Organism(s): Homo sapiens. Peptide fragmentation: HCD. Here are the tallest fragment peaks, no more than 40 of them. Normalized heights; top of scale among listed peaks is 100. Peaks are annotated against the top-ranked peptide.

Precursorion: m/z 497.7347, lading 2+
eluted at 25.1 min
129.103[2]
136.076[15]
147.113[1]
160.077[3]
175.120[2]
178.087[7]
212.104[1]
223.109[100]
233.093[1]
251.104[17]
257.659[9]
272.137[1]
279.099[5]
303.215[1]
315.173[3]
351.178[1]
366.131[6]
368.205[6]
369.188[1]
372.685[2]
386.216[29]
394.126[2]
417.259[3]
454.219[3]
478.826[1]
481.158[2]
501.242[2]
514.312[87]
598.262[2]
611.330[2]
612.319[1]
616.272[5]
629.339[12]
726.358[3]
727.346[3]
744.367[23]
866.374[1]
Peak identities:
y1 +K	147.113
y2 +R	303.215
y3 +N	417.259
y4 +P	514.312
y4++	257.659
y5 +D	629.339
y5++	315.173
y6 +D	744.367
y6++	372.685
y7++ +Y	454.219
b2 +SY	251.104
b3 +D	366.131
b4 +D	481.158
y1-H2O	129.103
y5-H2O	611.330
y6-H2O	726.358
y6-NH3	727.346
b2-H2O	233.093
a2	223.109
int(PN)	212.104
int(YD)	279.099
int(PNR)	368.205
int(YDD)	394.126
imm(Y)	136.076
Suggested sequence: SYDDPNRK
Match probability: 0.99
Modifications: none
Formula: C41H63N13O16
Cleavages seen: 7 of 7
Protein match: Intraflagellar transport protein 70A (IFT70A, Q86WT1)
Location: 532-539
Order not shown by the fragments: none